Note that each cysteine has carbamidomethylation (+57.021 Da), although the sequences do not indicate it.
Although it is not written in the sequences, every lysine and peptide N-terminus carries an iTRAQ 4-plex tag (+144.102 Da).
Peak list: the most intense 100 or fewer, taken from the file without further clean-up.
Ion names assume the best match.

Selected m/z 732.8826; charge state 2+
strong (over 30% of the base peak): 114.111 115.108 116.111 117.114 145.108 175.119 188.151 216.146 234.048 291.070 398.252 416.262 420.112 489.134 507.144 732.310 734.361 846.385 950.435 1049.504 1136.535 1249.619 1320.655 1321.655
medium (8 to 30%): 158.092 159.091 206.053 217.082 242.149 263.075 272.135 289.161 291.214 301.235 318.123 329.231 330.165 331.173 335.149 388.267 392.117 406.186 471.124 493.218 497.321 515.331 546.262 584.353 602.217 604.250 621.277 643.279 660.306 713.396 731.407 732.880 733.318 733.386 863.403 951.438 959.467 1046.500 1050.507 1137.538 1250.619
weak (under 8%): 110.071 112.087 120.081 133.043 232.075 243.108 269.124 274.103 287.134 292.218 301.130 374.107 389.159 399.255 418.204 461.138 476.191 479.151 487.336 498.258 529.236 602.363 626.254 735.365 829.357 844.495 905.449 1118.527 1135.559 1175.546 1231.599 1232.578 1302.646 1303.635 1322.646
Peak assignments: 175.119 [y1 +R], 335.149 [y2 +C], 406.186 [y3 +A], 493.218 [y4 +S], 621.277 [y5 +Q], 863.403 [y7 +EL], 950.435 [y8 +S], 1049.504 [y9 +V], 1136.535 [y10 +S], 1249.619 [y11 +L], 216.146 [b1 +A], 329.231 [b2 +L], 416.262 [b3 +S], 515.331 [b4 +V], 602.363 [b5 +S], 844.495 [b7 +EL], 158.092 [y1-NH3], 318.123 [y2-NH3], 389.159 [y3-NH3], 476.191 [y4-NH3], 604.250 [y5-NH3], 1118.527 [y10-H2O], 1231.599 [y11-H2O], 398.252 [b3-H2O], 497.321 [b4-H2O], 584.353 [b5-H2O], 713.396 [b6-H2O], 188.151 [a1], 301.235 [a2], 388.267 [a3], 487.336 [a4], 732.880 [prec++], 217.082 [internal SE], 232.075 [internal AC], 242.149 [internal LQ], 269.124 [internal QSA-H2O], 287.134 [internal QSA], 330.165 [internal SEL], 112.087 [imm R-NH3], 133.043 [imm C(cam)], 145.108 [intact tag], 114.111 [tag reporter], 115.108 [tag reporter], 116.111 [tag reporter], 117.114 [tag reporter], 399.255 [b3-H2O M+1], 733.386 [prec++ M+1], 951.438 [y8 M+1], 1050.507 [y9 M+1], 1137.538 [y10 M+1], 1250.619 [y11 M+1]
Shortlist:
- ALSVSELQSACR (confident, 99%)
Mods: only the fixed ones
Theoretical neutral mass: 1463.7524 Da
Precursor error: -1.2 ppm
Explained intensity: 56%
Bond coverage: 10 of 11
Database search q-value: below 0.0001
Observed mass: 1463.751 Da

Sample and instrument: Organism of origin: Mus musculus. Sample details: material: sperm; itraq mix: Cmtm4 knockout and wild type. enzyme=trypsin. MS used: Q Exactive.